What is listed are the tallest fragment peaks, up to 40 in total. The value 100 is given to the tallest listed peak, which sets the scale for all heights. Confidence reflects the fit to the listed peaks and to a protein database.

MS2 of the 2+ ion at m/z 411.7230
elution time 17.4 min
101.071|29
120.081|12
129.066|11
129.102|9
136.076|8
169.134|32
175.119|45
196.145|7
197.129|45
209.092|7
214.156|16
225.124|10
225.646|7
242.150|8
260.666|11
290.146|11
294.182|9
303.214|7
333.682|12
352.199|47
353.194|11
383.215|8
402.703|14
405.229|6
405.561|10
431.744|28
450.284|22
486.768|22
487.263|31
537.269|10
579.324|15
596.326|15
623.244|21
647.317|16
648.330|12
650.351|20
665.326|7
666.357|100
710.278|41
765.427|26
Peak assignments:
  101.07 imm Q
  650.35 y(5)
  120.08 imm F
  537.27 y(4)
  129.10 y(1)-H2O
  294.18 y(2)
Peptide: ATIQDFK
Assignment confidence: high
Modifications: none
Formula: C37H59N9O12
Theoretical neutral mass: 821.4283 Da
Mass error: +3.8 ppm
Intensity explained: 11%
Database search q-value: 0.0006
Protein: 12-oxophytodienoate reductase (Celly_2878, F0RBP5)
Organism: Cellulophaga lytica
Observed mass: 821.431 Da
Residues whose order the peaks leave open: A1-T2, Q4-D5, F6-K7

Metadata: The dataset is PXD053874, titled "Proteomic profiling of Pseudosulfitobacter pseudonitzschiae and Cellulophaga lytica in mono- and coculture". The study covers Cellulophaga lytica and Pseudosulfitobacter pseudonitzschiae. Experimental condition: material: cells from agar colonies; medium: RMAR agar (1.2% agar). Protease used: trypsin. Setup: Orbitrap Exploris 480, HCD.